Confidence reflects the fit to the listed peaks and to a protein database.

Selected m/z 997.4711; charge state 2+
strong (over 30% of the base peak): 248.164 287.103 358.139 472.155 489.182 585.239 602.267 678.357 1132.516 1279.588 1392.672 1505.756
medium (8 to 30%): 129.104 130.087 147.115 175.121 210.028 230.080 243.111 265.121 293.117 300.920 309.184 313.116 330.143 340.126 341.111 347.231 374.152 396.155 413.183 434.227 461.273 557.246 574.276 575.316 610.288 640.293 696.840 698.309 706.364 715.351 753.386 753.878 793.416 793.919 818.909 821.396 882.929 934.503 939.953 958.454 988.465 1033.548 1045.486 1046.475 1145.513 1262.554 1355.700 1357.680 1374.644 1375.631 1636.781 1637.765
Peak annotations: 147.115 (y1), 248.164 (y2), 347.231 (y3), 461.273 (y4), 575.316 (y5), 706.364 (y6), 821.396 (y7), 958.454 (y8), 1045.486 (y9), 1132.516 (y10), 1279.588 (y11), 640.293 (y11^2), 1392.672 (y12), 696.840 (y12^2), 1505.756 (y13), 753.386 (y13^2), 1636.781 (y14), 818.909 (y14^2), 882.929 (y16^2), 939.953 (y17^2), 230.080 (b2), 287.103 (b3), 358.139 (b4), 489.182 (b5), 602.267 (b6), 715.351 (b7), 129.104 (y1-H2O), 130.087 (y1-NH3), 1262.554 (y11-NH3), 1374.644 (y12-H2O), 1375.631 (y12-NH3), 340.126 (b4-H2O), 341.111 (b4-NH3), 472.155 (b5-NH3), 585.239 (b6-NH3), 330.143 (a4), 574.276 (a6), 988.465 (precursor-H2O^2), 243.111 (int(NGA)), 374.152 (int(NGAM))
Putative peptide: DNGAMIIFSSHDMNNVTK
Match probability: 0.99
Other contenders: none close
PTMs: none
Mass error: +12.2 ppm
Cleavages seen: 17 of 17
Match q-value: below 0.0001
Order not fixed by the main ion series: none

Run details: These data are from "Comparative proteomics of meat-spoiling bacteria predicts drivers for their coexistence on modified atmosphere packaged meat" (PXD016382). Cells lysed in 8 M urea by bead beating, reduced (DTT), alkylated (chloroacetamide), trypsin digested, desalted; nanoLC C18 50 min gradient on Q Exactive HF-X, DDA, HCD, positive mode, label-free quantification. Experimental condition: material: bacterial cells; medium: meat simulation medium; time: exponential growth phase. Proteins were proteolysed with trypsin. The spectra come from Q Exactive HF-X, and fragmentation was by HCD.